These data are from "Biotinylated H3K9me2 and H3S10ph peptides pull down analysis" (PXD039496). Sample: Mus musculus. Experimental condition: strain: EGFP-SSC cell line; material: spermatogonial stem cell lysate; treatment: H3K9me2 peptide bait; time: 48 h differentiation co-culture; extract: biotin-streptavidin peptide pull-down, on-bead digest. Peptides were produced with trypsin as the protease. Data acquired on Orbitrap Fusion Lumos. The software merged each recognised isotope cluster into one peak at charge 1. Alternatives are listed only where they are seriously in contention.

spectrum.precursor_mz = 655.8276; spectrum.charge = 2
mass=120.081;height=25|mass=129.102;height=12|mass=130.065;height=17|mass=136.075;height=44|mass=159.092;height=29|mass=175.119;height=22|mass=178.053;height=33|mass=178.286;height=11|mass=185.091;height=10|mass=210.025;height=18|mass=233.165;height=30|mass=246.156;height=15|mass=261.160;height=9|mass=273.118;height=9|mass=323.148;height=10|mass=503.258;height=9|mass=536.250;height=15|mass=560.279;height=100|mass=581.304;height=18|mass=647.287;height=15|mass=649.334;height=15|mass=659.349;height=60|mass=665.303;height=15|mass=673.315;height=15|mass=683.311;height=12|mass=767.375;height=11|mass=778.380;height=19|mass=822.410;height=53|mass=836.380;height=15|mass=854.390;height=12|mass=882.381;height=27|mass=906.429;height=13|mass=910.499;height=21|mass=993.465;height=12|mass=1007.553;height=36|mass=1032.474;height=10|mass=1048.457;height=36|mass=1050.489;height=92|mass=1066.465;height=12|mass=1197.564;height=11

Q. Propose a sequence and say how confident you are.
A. LFGSQEIMTER (prob. 0.90)

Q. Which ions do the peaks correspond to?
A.
175.119  y1
536.250  y4
649.334  y5
778.380  y6
993.465  y8
1050.489  y9
1197.564  y10
261.160  b2
1032.474  y9-H2O
233.165  a2
273.118  int(GSQ)
120.081  imm F

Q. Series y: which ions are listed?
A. y1, y4, y5, y6, y8, y9 and y10.